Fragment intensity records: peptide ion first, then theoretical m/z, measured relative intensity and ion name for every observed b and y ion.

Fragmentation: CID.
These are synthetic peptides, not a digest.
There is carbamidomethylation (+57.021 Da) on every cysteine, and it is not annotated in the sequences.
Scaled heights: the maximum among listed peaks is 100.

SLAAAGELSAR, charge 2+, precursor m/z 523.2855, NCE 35
175.1190|2 y1
201.1234|16 b2
246.1561|15 y2
272.1605|18 b3
288.1610|1 y5 2+
333.1881|23 y3
343.1976|18 b4
352.1903|1 y7 2+
387.7089|2 y8 2+
414.2347|38 b5
423.2274|23 y9 2+
446.2722|15 y4
471.2562|5 b6
479.7694|1 y10 2+
575.3148|12 y5
600.2988|9 b7
632.3362|100 y6
703.3734|52 y7
713.3828|15 b8
774.4105|28 y8
800.4149|17 b9
845.4476|45 y9
871.4520|2 b10
958.5316|1 y10

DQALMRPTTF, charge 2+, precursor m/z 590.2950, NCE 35
166.0863|2 y1
244.0928|14 b2
267.1339|7 y2
311.1714|3 y5 2+
315.1299|15 b3
358.1814|4 b6 2+
368.1816|4 y3
428.2140|19 b4
433.2336|4 y7 2+
457.2317|21 b8 2+
465.2344|29 y4
507.7555|100 b9 2+
532.7815|37 y9 2+
559.2545|35 b5
621.3355|18 y5
715.3556|28 b6
752.3760|39 y6
812.4083|4 b7
865.4600|17 y7
913.4560|6 b8
936.4971|19 y8
1014.5037|24 b9
1064.5558|1 y9

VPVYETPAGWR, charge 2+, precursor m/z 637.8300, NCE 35
197.1284|6 b2
296.1969|6 b3
344.1823|1 y6 2+
361.1983|2 y2
408.7036|1 y7 2+
418.2197|2 y3
459.2602|5 b4
489.2568|8 y4
490.2352|2 y8 2+
539.7695|1 y9 2+
586.3096|31 y5
588.2958|100 y10 2+
588.3028|100 b5
687.3573|28 y6
689.3505|6 b6
786.4033|1 b7
816.3999|31 y7
857.4404|1 b8
914.4618|1 b9
979.4632|50 y8
1078.5316|20 y9
1100.5411|1 b10
1175.5844|2 y10

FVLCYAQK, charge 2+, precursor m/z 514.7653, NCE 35
147.1128|1 y1
247.1441|28 b2
255.1396|1 y4 2+
275.1714|2 y2
346.2085|2 y3
360.2282|6 b3
391.6969|13 y6 2+
441.2311|1 y7 2+
509.2718|4 y4
520.2588|1 b4
669.3025|21 y5
683.3221|1 b5
754.3593|3 b6
782.3865|100 y6
881.4550|2 y7
882.4178|7 b7

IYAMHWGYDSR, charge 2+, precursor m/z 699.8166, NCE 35
262.1510|75 y2
277.1547|15 b2
299.1350|1 y5 2+
348.1918|20 b3
377.1779|4 y3
392.1747|1 y6 2+
401.6889|1 b6 2+
430.1996|1 b7 2+
460.7041|18 y7 2+
479.2323|2 b4
511.7313|1 b8 2+
526.2244|14 y8 2+
540.2413|6 y4
561.7429|33 y9 2+
569.2448|1 b9 2+
597.2627|51 y5
612.7607|1 b10 2+
616.2912|29 b5
643.2746|30 y10 2+
783.3420|71 y6
802.3705|30 b6
859.3920|5 b7
920.4009|59 y7
1022.4553|6 b8
1051.4414|17 y8
1122.4785|22 y9
1137.4822|100 b9
1224.5143|2 b10
1285.5419|1 y10

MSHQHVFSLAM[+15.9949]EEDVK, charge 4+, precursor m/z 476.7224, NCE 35
147.1128|1 y1
181.1077|1 y3 2+
207.7569|1 b5 3+
219.0798|1 b2
246.1812|16 y2
289.8025|1 b7 3+
310.1503|1 y5 2+
311.1317|1 b5 2+
318.8132|1 b8 3+
356.1387|2 b3
360.6660|2 b6 2+
361.2082|4 y3
380.1869|4 b10 3+
383.6680|25 y6 2+
419.1866|6 y7 2+
429.1987|66 b11 3+
434.2001|3 b7 2+
472.2129|1 b12 3+
474.2307|1 y12 3+
484.1973|1 b4
490.2508|10 y4
515.2271|6 b13 3+
519.2446|1 y9 2+
534.2582|33 b9 2+
553.5695|23 b14 3+
562.6033|3 y14 3+
569.7767|100 b10 2+
586.5922|2 b15 3+
591.6139|6 y15 3+
592.7788|3 y10 2+
619.2933|36 y5
621.2562|3 b5
642.3130|1 y11 2+
643.2944|17 b11 2+
707.8157|8 b12 2+
710.8425|1 y12 2+
720.3246|1 b6
766.3287|9 y6
829.8505|4 b14 2+
837.3658|1 y7
843.4012|1 y14 2+
867.3930|1 b7
1037.4819|1 y9
1138.5463|1 b10

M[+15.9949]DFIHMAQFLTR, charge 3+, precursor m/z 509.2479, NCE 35
175.1190|9 y1
195.1290|2 y3 2+
263.0696|16 b2
268.6632|9 y4 2+
276.1666|28 y2
330.6441|9 b5 2+
332.6925|8 y5 2+
368.2110|4 y6 2+
389.2507|51 y3
396.1644|21 b6 2+
410.1380|27 b3
431.6830|28 b7 2+
433.7313|14 y7 2+
495.7122|44 b8 2+
502.2607|44 y8 2+
523.2221|6 b4
536.3191|100 y4
558.8028|53 y9 2+
569.2465|21 b9 2+
625.7885|9 b10 2+
632.3370|96 y10 2+
660.2810|19 b5
664.3777|56 y5
676.3123|17 b11 2+
689.8505|54 y11 2+
735.4148|26 y6
791.3215|6 b6
862.3586|15 b7
866.4553|13 y7
990.4172|8 b8
1003.5142|1 y8
1137.4856|2 b9

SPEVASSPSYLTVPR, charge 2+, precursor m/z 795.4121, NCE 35
272.1717|23 y2
314.1347|10 b3
371.2401|8 y3
413.2031|12 b4
418.2372|1 y7 2+
466.7636|1 y8 2+
472.2878|12 y4
484.2402|21 b5
510.2797|1 y9 2+
571.2722|10 b6
585.3719|11 y5
589.3142|1 y11 2+
638.8484|1 y12 2+
658.3043|12 b7
703.3698|3 y13 2+
748.4352|4 y6
755.3570|2 b8
835.4672|4 y7
842.3890|3 b9
932.5200|100 y8
1005.4524|5 b10
1019.5520|41 y9
1106.5841|58 y10
1118.5364|8 b11
1177.6212|49 y11
1219.5841|9 b12
1276.6896|8 y12
1318.6525|36 b13
1405.7322|2 y13
1415.7053|1 b14
1502.7849|1 y14

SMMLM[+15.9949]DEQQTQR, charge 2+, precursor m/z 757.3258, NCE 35
219.0798|3 b2
303.1775|18 y2
350.1203|21 b3
404.2252|57 y3
463.2043|14 b4
526.2273|10 y8 2+
532.2838|60 y4
582.7693|57 y9 2+
610.2397|17 b5
648.2896|89 y10 2+
660.3423|55 y5
713.8098|7 y11 2+
725.2667|58 b6
789.3849|35 y6
854.3093|20 b7
904.4119|100 y7
982.3679|27 b8
1051.4473|90 y8
1110.4264|39 b9
1164.5314|32 y9
1211.4741|15 b10
1295.5719|10 y10
1339.5327|18 b11

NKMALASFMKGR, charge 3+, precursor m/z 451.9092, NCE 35
175.1190|1 y1
180.6213|1 y3 2+
223.1150|1 b4 2+
232.1404|3 y2
243.1452|6 b2
246.1416|2 y4 2+
279.6570|1 b5 2+
315.1756|1 b6 2+
319.6758|4 y5 2+
358.6916|2 b7 2+
360.2354|9 y3
363.1918|7 y6 2+
374.1856|7 b3
398.7104|9 y7 2+
432.2258|1 b8 2+
445.2228|2 b4
455.2524|3 y8 2+
490.7709|24 y9 2+
491.2759|37 y4
556.2912|100 y10 2+
558.3068|3 b5
590.3043|1 b11 2+
620.3387|5 y11 2+
629.3439|4 b6
638.3443|5 y5
716.3760|2 b7
725.3763|5 y6
796.4134|3 y7
863.4444|1 b8
909.4975|1 y8
980.5346|1 y9
994.4849|1 b9
1111.5751|1 y10
1122.5798|1 b10

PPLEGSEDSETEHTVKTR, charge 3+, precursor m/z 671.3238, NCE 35
195.1128|1 b2
252.1686|1 y4 2+
276.1666|10 y2
308.1969|8 b3
371.2219|27 y6 2+
404.2616|22 y3
437.2395|18 b4
486.2671|33 y8 2+
494.2609|6 b5
503.3300|40 y4
581.2930|5 b6
594.3044|79 y10 2+
604.3777|76 y5
651.8179|25 y11 2+
704.7968|31 b13 2+
710.3356|11 b7
716.3392|5 y12 2+
741.4366|52 y6
755.3206|32 b14 2+
759.8552|5 y13 2+
788.3659|41 y14 2+
804.8549|5 b15 2+
825.3625|74 b8
852.8872|100 y15 2+
868.9023|7 b16 2+
870.4792|28 y7
909.4292|53 y16 2+
912.3945|8 b9
919.4261|8 b17 2+
957.9556|79 y17 2+
971.5269|17 y8
1041.4371|25 b10
1100.5695|3 y9
1142.4847|5 b11
1187.6014|4 y10
1271.5273|22 b12
1302.6284|1 y11
1408.5863|1 b13
1431.6710|1 y12
1509.6340|1 b14
1518.7030|1 y13
1575.7245|1 y14
1704.7671|1 y15

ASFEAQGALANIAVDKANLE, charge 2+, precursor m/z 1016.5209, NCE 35
306.1448|1 b3
375.1874|2 y3
435.1874|3 b4
446.2245|2 y4
506.2245|3 b5
574.3195|10 y5
579.3117|1 y11 2+
634.2831|7 b6
635.8537|1 y12 2+
671.3723|2 y13 2+
689.3464|31 y6
691.3046|3 b7
699.8830|1 y14 2+
762.3417|8 b8
788.4149|26 y7
793.9123|2 b16 2+
799.4308|4 y16 2+
829.4308|8 b17 2+
859.4520|46 y8
863.9521|8 y17 2+
875.4258|17 b9
886.4523|36 b18 2+
937.4863|5 y18 2+
942.9943|100 b19 2+
946.4629|15 b10
972.5360|15 y9
1060.5059|8 b11
1086.5790|35 y10
1157.6161|43 y11
1173.5898|37 b12
1244.6270|16 b13
1270.7002|24 y12
1341.7373|9 y13
1343.6954|24 b14
1398.7587|26 y14
1458.7223|9 b15
1526.8173|7 y15
1586.8173|7 b16
1597.8544|6 y16
1657.8544|14 b17
1726.8970|1 y17
1771.8973|1 b18

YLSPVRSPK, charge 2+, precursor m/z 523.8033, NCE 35
244.1530|3 y4 2+
244.1656|3 y2
277.1547|27 b2
293.6872|1 y5 2+
331.1976|3 y3
342.2136|20 y6 2+
358.7081|1 b6 2+
364.1867|16 b3
385.7296|100 y7 2+
402.2242|1 b7 2+
442.2716|13 y8 2+
450.7505|1 b8 2+
461.2395|1 b4
487.2987|5 y4
560.3079|1 b5
586.3671|4 y5
683.4199|64 y6
716.4090|4 b6
770.4519|90 y7
803.4410|5 b7
883.5359|3 y8
900.4938|1 b8

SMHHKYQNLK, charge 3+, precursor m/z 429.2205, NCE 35
147.1128|4 y1
219.0798|6 b2
247.1024|1 b4 2+
251.6528|1 y4 2+
260.1969|3 y2
311.1499|11 b5 2+
333.1845|4 y5 2+
374.2398|4 y3
392.6816|9 b6 2+
397.2320|18 y6 2+
456.7109|8 b7 2+
465.7614|59 y7 2+
493.1976|9 b4
502.2984|8 y4
513.7324|9 b8 2+
534.2909|100 y8 2+
570.2744|32 b9 2+
599.8111|9 y9 2+
621.2926|3 b5
665.3617|21 y5
784.3559|3 b6
793.4567|9 y6
912.4145|1 b7
930.5156|2 y7
1026.4574|1 b8